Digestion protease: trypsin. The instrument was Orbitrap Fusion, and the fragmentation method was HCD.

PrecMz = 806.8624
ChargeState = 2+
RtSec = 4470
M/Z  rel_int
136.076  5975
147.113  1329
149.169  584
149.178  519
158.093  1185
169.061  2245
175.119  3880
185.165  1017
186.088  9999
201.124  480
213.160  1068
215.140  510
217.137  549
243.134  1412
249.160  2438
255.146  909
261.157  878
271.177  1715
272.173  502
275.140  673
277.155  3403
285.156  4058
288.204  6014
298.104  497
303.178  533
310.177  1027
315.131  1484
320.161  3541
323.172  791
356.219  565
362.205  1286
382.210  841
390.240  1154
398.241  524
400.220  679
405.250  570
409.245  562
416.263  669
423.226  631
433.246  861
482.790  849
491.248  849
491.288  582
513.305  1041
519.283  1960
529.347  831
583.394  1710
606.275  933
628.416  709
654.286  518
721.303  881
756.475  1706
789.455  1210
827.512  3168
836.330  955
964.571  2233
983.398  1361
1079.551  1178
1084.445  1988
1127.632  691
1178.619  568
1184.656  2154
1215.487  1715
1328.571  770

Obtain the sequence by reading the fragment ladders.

The uncharged mass of the precursor at m/z 806.8624 (2+) is 1611.710 Da.

y-ion ladder, read starting at the C-terminus, from H2O plus a proton (19.018):
y1 147.113: +128.095 = K
y2 261.157: +114.044 = N
y3 362.205: +101.048 = T
y4 491.248: +129.043 = E
y5 606.275: +115.027 = D
y6 721.303: +115.028 = D
y7 836.330: +115.027 = D
y8 983.398: +147.068 = F
y9 1084.445: +101.047 = T
y10 1215.487: +131.042 = M
y11 1328.571: +113.084 = L/I
Step from the last y ion to MH+: 284.15 = possibly F + H, or Q + R

b ions in order from the N-terminus, measured from a proton (1.007):
b2 186.088: +185.081 = possibly A + N, or G + Q
b3 285.156: +99.068 = V
b4 398.241: +113.085 = L/I

Result: {185.081}VLMTFDDDETNK, incomplete where a mass is shown. Mass does not tell L from I, so L stands for either.

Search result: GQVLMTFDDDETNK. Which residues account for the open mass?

GQ weighs 185.080, for the gap of 185.081.
Calculated mass 1611.709 Da; observed 1611.710 Da.

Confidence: 99%
Ion assignments: {"147.113": "y1", "158.093": "a2", "169.061": "b2-NH3", "186.088": "b2", "261.157": "y2", "285.156": "b3", "362.205": "y3", "398.241": "b4", "491.248": "y4", "606.275": "y5", "721.303": "y6", "836.330": "y7", "983.398": "y8", "1084.445": "y9", "1215.487": "y10", "1328.571": "y11"}
Probably mixed in: ANELGYHAQVILAGR (2+), giving y1 175.119, y3 303.178, b3 315.131, y4 416.263, y5 529.347, y6 628.416, y7 756.475, y8 827.512, y9 964.571, y10 1127.632, y11 1184.656